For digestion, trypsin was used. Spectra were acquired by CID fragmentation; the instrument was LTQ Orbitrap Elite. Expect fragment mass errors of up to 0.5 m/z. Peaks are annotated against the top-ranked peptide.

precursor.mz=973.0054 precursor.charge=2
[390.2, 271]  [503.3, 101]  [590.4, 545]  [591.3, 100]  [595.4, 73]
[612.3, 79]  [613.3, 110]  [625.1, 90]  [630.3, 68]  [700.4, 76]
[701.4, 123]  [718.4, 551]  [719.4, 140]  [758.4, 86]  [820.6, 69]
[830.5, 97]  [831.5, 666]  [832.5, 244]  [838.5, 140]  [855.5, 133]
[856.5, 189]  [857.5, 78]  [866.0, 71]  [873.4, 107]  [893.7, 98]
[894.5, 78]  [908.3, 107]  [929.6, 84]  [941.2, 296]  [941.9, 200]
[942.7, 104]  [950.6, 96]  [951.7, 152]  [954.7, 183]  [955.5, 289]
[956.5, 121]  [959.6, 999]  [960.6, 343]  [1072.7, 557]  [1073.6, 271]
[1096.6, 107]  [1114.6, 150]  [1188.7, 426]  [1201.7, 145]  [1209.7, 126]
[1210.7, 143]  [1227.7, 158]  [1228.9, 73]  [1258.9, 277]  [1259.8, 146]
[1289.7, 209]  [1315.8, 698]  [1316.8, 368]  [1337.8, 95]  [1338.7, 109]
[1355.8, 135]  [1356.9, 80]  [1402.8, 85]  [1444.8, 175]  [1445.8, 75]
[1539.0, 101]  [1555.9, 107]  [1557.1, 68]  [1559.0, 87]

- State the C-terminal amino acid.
  R, that is, arginine.

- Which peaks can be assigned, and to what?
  {"390.2": "y4", "503.3": "y5", "590.4": "y6", "591.3": "y6+i", "612.3": "b6-H2O", "613.3": "b6-NH3", "630.3": "b6", "700.4": "y7-H2O", "701.4": "y7-NH3", "718.4": "y7", "719.4": "y7+i", "830.5": "y16^2", "831.5": "y8", "832.5": "y8+i", "855.5": "b9-H2O", "856.5": "b9-NH3", "857.5": "b9-NH3+i", "866.0": "y17^2", "873.4": "b9", "959.6": "y9", "960.6": "y9+i", "1072.7": "y10", "1073.6": "y10+i", "1096.6": "b11-H2O", "1114.6": "b11", "1201.7": "y11", "1209.7": "b12-H2O", "1210.7": "b12-NH3", "1227.7": "b12", "1315.8": "y13", "1316.8": "y13+i", "1337.8": "b13-H2O", "1338.7": "b13-NH3", "1355.8": "b13", "1356.9": "b13+i", "1444.8": "y14", "1445.8": "y14+i", "1555.9": "b15", "1559.0": "y15"}

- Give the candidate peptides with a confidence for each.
  1) LTATNEGGEIQLQSLSAGR [99%]

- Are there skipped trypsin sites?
  Count: 0.

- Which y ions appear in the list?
  y4, y5, y6, y7, y8, y9, y10, y11, y13, y14, y15, y16 and y17.

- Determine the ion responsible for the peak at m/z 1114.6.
  mz=1114.6; ion=b11; description=the first 11 residues (LTATNEGGEIQ), charge 1+

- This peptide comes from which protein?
  Succinyl-diaminopimelate desuccinylase (HNR31_000615, A0A7W0BXB9), residues 198 to 216.